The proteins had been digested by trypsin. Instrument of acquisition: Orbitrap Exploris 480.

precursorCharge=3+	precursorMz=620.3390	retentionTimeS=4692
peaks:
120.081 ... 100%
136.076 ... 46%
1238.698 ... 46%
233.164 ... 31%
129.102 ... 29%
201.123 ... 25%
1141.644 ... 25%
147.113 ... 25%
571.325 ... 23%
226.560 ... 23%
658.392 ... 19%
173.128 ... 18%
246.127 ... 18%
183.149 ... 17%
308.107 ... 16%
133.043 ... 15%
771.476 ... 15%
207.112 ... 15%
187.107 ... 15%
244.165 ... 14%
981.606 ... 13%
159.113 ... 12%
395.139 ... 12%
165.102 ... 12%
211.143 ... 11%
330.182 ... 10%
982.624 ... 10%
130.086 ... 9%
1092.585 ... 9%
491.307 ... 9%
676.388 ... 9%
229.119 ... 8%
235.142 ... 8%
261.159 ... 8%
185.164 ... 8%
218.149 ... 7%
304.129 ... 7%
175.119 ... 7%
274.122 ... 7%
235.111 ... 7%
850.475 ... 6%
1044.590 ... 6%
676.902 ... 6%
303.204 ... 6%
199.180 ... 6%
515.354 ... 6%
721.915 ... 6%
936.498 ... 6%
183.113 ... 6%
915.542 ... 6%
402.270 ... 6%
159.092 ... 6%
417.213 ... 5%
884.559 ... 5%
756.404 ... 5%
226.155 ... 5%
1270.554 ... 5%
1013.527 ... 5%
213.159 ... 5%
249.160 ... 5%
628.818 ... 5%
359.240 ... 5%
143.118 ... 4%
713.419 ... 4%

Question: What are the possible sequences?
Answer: LSFC[+57.0215]LPPEEKIIEGVK
Confidence in the match: 99%

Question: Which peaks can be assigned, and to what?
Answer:
ion	m/z
y1	147.11
y3	303.20
y8	915.54
y9	1044.59
y10	1141.64
y10²⁺	571.33
y11	1238.70
y12²⁺	676.39
y13²⁺	756.40
b2	201.12
y1-H2O	129.10
y1-NH3	130.09
b2-H2O	183.11
b3-H2O	330.18
a2	173.13
SFC[+57.0215] internal	395.14
F immonium	120.08
C(cam) immonium	133.04